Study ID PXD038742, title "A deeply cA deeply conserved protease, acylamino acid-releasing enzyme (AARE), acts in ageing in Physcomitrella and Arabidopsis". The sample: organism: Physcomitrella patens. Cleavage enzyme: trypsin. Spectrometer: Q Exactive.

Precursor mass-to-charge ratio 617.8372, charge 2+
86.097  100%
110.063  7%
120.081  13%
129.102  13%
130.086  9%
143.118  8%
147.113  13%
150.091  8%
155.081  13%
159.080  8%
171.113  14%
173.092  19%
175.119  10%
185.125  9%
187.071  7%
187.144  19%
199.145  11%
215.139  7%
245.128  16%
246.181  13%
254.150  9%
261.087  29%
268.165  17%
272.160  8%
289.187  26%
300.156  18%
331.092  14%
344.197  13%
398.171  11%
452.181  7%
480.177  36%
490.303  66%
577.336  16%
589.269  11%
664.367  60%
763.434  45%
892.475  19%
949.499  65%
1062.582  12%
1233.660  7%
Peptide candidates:
1) ATLGEVSSPFVK: 99%
Modifications: none
Monoisotopic mass: 1233.6605 Da
Error: -0.5 ppm
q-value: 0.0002
Protein: Coatomer subunit alpha (LOC112279039, A0A2K1L2U3)
Position in protein: 484-495
Observed mass: 1233.660 Da
Order not shown by the fragments: A1-T2, P9-F10
Interpreted peaks: 147.113 = y1 | 246.181 = y2 | 490.303 = y4 | 577.336 = y5 | 664.367 = y6 | 763.434 = y7 | 892.475 = y8 | 949.499 = y9 | 1062.582 = y10 | 173.092 = b2 | 129.102 = y1-H2O | 130.086 = y1-NH3 | 155.081 = b2-H2O | 268.165 = b3-H2O | 143.118 = int LG-CO | 171.113 = int LG | 187.071 = int GE | 187.144 = int TL-CO | 215.139 = int TL | 245.128 = int PF | 254.150 = int TLG-H2O | 272.160 = int TLG | 300.156 = int LGE | 344.197 = int PFV | 86.097 = L/I immonium | 120.081 = F immonium